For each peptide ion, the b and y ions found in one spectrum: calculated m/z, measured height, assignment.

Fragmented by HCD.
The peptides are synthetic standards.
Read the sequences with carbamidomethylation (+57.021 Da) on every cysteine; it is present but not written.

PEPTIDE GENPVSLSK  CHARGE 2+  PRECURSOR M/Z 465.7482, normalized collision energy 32
'630.382': 1.000 (y6)
'187.071': 0.610 (b2)
'744.425': 0.400 (y7)
'434.261': 0.390 (y4)
'234.145': 0.320 (y2)
'315.695': 0.200 (y6(2+))
'533.329': 0.170 (y5)
'347.229': 0.150 (y3)
'147.113': 0.120 (y1)
'301.114': 0.080 (b3)
'372.716': 0.040 (y7(2+))

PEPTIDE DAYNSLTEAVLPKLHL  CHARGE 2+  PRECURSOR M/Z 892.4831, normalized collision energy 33
'607.393': 1.000 (y5)
'269.161': 0.450 (y2)
'720.477': 0.320 (y6)
'1120.672': 0.250 (y10)
'551.210': 0.180 (b5)
'350.135': 0.160 (b3)
'382.245': 0.160 (y3)
'890.582': 0.160 (y8)
'819.545': 0.120 (y7)
'1019.625': 0.110 (y9)
'187.071': 0.090 (b2)
'464.178': 0.080 (b4)
'1233.757': 0.070 (y11)
'510.340': 0.050 (y4)
'1320.789': 0.050 (y12)
'664.294': 0.040 (b6)
'717.919': 0.030 (y13(2+))
'765.341': 0.030 (b7)
'965.421': 0.030 (b9)
'560.840': 0.020 (y10(2+))
'660.898': 0.020 (y12(2+))
'799.451': 0.020 (y14(2+))
'894.384': 0.020 (b8)
'1064.490': 0.020 (b10)
'132.102': 0.010 (y1)
'1434.832': 0.010 (y13)

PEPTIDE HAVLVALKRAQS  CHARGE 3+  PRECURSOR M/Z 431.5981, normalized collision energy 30
'421.256': 1.000 (b4)
'589.342': 0.850 (y5)
'773.463': 0.770 (y7)
'520.324': 0.590 (b5)
'591.361': 0.520 (b6)
'702.426': 0.470 (y6)
'209.103': 0.460 (b2)
'308.172': 0.380 (b3)
'578.364': 0.340 (y11(2+))
'461.247': 0.260 (y4)
'351.716': 0.200 (y6(2+))
'387.235': 0.190 (y7(2+))
'493.311': 0.170 (y9(2+))
'542.846': 0.160 (y10(2+))
'872.531': 0.150 (y8)
'295.174': 0.070 (y5(2+))
'106.050': 0.050 (y1)

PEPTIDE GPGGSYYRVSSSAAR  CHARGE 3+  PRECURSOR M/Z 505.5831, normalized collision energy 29
'680.834': 1.000 (y13(2+))
'652.323': 0.170 (y12(2+))
'155.081': 0.090 (b2)
'623.812': 0.090 (y11(2+))
'580.296': 0.070 (y10(2+))
'498.765': 0.040 (y9(2+))
'212.103': 0.030 (b3)
'175.119': 0.020 (y1)
'578.289': 0.020 (y6)
'677.358': 0.020 (y7)
'269.124': 0.010 (b4)
'491.257': 0.010 (y5)

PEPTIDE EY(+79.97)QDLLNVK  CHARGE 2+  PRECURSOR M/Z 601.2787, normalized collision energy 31
'360.224': 1.000 (y3)
'473.308': 0.870 (y4)
'701.419': 0.710 (y6)
'147.113': 0.470 (y1)
'586.392': 0.450 (y5)
'246.181': 0.430 (y2)
'829.478': 0.270 (y7)
'373.080': 0.150 (b2)
'1072.507': 0.090 (y8)
'616.165': 0.050 (b4)
'729.249': 0.050 (b5)
'536.757': 0.030 (y8(2+))
'501.138': 0.010 (b3)
'842.333': 0.010 (b6)

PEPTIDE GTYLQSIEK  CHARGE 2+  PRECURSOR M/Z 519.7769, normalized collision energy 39
'476.271': 1.000 (y4)
'717.414': 0.780 (y6)
'276.155': 0.700 (y2)
'604.330': 0.650 (y5)
'147.113': 0.600 (y1)
'159.076': 0.380 (b2)
'389.239': 0.380 (y3)
'880.477': 0.210 (y7)
'322.140': 0.110 (b3)
'435.224': 0.020 (b4)

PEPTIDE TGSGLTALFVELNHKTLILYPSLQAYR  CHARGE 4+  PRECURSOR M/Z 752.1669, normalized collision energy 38
'834.447': 1.000 (y7)
'835.449': 0.450 (b16(2+))
'737.394': 0.380 (y6)
'159.076': 0.210 (b2)
'417.727': 0.210 (y7(2+))
'537.278': 0.190 (y4)
'997.510': 0.190 (y8)
'175.119': 0.180 (y1)
'650.362': 0.180 (y5)
'1110.594': 0.130 (y9)
'409.219': 0.100 (y3)
'499.259': 0.060 (y8(2+))
'303.130': 0.050 (b4)
'338.182': 0.050 (y2)
'416.214': 0.050 (b5)
'246.108': 0.040 (b3)
'588.299': 0.040 (b7)
'1437.810': 0.040 (y12)
'701.383': 0.030 (b8)
'1223.678': 0.030 (y10)
'1336.762': 0.030 (y11)
'517.262': 0.020 (b6)
'848.451': 0.020 (b9)
'783.456': 0.010 (y13(2+))
'947.520': 0.010 (b10)
'948.533': 0.010 (b18(2+))
'1178.649': 0.010 (b22(2+))

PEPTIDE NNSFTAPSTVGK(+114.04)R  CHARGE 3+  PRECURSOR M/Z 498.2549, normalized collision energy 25
'429.743': 1.000 (y7(2+))
'474.278': 0.780 (y3)
'858.479': 0.410 (y7)
'573.347': 0.320 (y4)
'229.093': 0.290 (b2)
'465.262': 0.210 (y8(2+))
'674.394': 0.200 (y5)
'761.426': 0.190 (y6)
'632.836': 0.120 (y11(2+))
'635.278': 0.120 (b6)
'515.786': 0.110 (y9(2+))
'589.320': 0.110 (y10(2+))
'287.177': 0.090 (y4(2+))
'316.125': 0.080 (b3)
'417.257': 0.060 (y2)
'337.701': 0.050 (y5(2+))
'689.857': 0.050 (y12(2+))
'929.516': 0.050 (y8)
'175.119': 0.040 (y1)
'564.241': 0.040 (b5)
'1030.564': 0.030 (y9)
'237.643': 0.020 (y3(2+))
'920.411': 0.020 (b9)
'463.194': 0.010 (b4)

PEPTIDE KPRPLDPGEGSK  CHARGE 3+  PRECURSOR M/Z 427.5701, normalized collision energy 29
'576.804': 1.000 (y11(2+))
'574.283': 0.580 (y6)
'287.645': 0.140 (y6(2+))
'354.214': 0.110 (b6(2+))
'291.166': 0.090 (y3)
'707.420': 0.080 (b6)
'477.230': 0.070 (y5)
'147.113': 0.060 (y1)
'567.799': 0.040 (b11(2+))
'899.447': 0.040 (y9)
'234.145': 0.030 (y2)
'528.278': 0.030 (y10(2+))
'226.155': 0.020 (b2)
'420.209': 0.020 (y4)
'431.251': 0.020 (b8(2+))
'495.772': 0.020 (b9(2+))
'689.310': 0.020 (y7)

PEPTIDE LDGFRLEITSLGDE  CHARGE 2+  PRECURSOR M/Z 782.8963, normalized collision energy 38
'148.060': 1.000 (y1)
'831.436': 0.670 (b7)
'263.087': 0.510 (y2)
'229.118': 0.260 (b2)
'286.140': 0.260 (b3)
'1132.600': 0.230 (b10)
'320.109': 0.200 (y3)
'944.520': 0.180 (b8)
'589.309': 0.170 (b5)
'433.193': 0.130 (y4)
'1045.568': 0.090 (b9)
'416.222': 0.060 (b7(2+))
'702.393': 0.060 (b6)
'1245.684': 0.060 (b11)
'1302.705': 0.050 (b12)
'1336.674': 0.030 (y12)
'1417.732': 0.020 (b13)

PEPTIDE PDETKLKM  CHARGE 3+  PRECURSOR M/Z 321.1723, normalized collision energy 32
'213.087': 1.000 (b2)
'150.058': 0.750 (y1)
'278.153': 0.610 (y2)
'342.130': 0.330 (b3)
'391.237': 0.190 (y3)
'519.332': 0.110 (y4)
'443.177': 0.100 (b4)
'620.380': 0.090 (y5)

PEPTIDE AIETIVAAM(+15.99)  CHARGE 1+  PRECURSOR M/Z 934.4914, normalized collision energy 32
'415.219': 1.000 (b4)
'166.053': 0.787 (y1)
'237.090': 0.590 (y2)
'185.128': 0.475 (b2)
'407.196': 0.394 (y4)
'314.171': 0.328 (b3)
'528.303': 0.312 (b5)
'308.127': 0.262 (y3)
'627.371': 0.246 (b6)

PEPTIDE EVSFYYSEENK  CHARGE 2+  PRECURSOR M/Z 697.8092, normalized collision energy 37
'769.336': 1.000 (y6)
'606.273': 0.890 (y5)
'932.400': 0.750 (y7)
'261.156': 0.720 (y2)
'229.118': 0.380 (b2)
'390.198': 0.350 (y3)
'147.113': 0.320 (y1)
'519.241': 0.320 (y4)
'1166.500': 0.310 (y9)
'1079.468': 0.160 (y8)
'316.150': 0.120 (b3)